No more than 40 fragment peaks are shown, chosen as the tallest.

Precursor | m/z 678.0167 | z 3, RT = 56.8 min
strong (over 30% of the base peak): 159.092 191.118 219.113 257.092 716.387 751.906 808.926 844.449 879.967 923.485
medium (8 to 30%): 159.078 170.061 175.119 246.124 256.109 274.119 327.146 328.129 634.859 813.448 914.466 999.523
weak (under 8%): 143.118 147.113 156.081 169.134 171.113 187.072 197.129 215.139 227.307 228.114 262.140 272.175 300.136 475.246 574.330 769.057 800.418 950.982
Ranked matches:
#1 WSAANAYLRPAQETGQLR (confident, 99%)
Mods: none | Error: -0.2 ppm | Share of listed intensity explained: 66% | From protein: Choline dehydrogenase (Pden_1896, A1B397) | Protein's organism: Paracoccus denitrificans | Order not shown by the fragments: L8-R9, P10-E13, T14-L17
Peak labels: [(159.078, "int. SA"), (159.092, "immonium W"), (175.119, "y1"), (246.124, "a2"), (256.109, "b2-H2O"), (274.119, "b2"), (327.146, "b3-H2O"), (574.330, "y5"), (634.859, "y11^2"), (716.387, "y12^2"), (751.906, "y13^2"), (800.418, "y14-NH3^2"), (808.926, "y14^2"), (844.449, "y15^2"), (879.967, "y16^2"), (914.466, "y17-H2O^2"), (923.485, "y17^2"), (999.523, "y9")]

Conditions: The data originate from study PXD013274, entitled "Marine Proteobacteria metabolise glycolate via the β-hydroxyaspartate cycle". Organism: Paracoccus denitrificans PD1222. Recorded for this sample: strain: PD1222; material: cells; time: mid-exponential phase; extract: SDS lysate, tryptic peptides (SP3). Proteolysis was carried out with trypsin. Spectra were acquired on Q Exactive.